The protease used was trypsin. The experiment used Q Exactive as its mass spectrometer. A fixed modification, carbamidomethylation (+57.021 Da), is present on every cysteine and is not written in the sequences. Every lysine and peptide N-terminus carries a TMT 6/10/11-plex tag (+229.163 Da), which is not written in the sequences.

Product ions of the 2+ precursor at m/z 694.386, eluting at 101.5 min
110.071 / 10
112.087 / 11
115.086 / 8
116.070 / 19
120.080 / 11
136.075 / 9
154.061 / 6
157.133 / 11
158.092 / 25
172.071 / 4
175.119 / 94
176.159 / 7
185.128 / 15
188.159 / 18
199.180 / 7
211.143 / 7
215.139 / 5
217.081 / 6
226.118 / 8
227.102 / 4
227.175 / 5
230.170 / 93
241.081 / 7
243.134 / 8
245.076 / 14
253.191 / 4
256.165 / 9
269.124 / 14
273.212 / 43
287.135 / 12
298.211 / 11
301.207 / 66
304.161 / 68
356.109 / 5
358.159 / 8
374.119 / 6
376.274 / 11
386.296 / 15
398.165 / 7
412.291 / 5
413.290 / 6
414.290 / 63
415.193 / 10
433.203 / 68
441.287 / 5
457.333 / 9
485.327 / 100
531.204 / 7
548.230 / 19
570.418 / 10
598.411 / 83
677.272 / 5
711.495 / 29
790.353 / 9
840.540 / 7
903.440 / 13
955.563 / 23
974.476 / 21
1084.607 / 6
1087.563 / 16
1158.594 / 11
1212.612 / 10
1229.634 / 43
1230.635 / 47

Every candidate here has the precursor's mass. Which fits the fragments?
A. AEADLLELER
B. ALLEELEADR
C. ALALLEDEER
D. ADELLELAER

ALALLEDEER, listed as C.

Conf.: 99%
Ions assigned:
112.087: imm R-NH3
157.133: int(LA-CO)
158.092: y1-NH3
175.119: y1
185.128: int(LA)
199.180: int(LL-CO)
215.139: int(LE-CO)
217.081: int(ED-CO)
227.175: int(LL)
230.170: tag ion
243.134: int(LE)
245.076: int(ED)
273.212: a1
287.135: y2-NH3
298.211: int(LAL)
301.207: b1
304.161: y2
356.109: int(EDE-H2O)
358.159: int(LED)
374.119: int(EDE)
386.296: a2
414.290: b2
415.193: y3-H2O
433.203: y3
457.333: a3
485.327: b3
531.204: y4-NH3
548.230: y4
570.418: a4
598.411: b4
677.272: y5
711.495: b5
790.353: y6
840.540: b6
903.440: y7
955.563: b7
974.476: y8
1084.607: b8
1087.563: y9